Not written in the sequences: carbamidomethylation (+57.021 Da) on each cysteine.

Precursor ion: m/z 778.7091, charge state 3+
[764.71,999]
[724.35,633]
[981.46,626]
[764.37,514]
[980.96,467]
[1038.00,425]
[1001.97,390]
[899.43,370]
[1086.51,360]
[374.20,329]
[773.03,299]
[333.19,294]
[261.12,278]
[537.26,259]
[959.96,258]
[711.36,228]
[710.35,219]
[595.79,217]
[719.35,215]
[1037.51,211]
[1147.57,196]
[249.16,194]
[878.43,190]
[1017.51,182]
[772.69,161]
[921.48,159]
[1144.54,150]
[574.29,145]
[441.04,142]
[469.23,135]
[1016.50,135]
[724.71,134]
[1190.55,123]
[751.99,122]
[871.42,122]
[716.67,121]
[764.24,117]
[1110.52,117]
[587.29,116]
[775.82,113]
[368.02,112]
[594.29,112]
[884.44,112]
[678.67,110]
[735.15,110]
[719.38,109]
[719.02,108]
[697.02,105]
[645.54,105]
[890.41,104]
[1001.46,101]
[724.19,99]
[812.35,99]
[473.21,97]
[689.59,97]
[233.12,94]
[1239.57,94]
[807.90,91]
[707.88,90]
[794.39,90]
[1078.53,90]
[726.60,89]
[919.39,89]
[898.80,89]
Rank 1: not identified

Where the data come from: Protease used: trypsin. What were the spectra measured on? timsTOF Pro.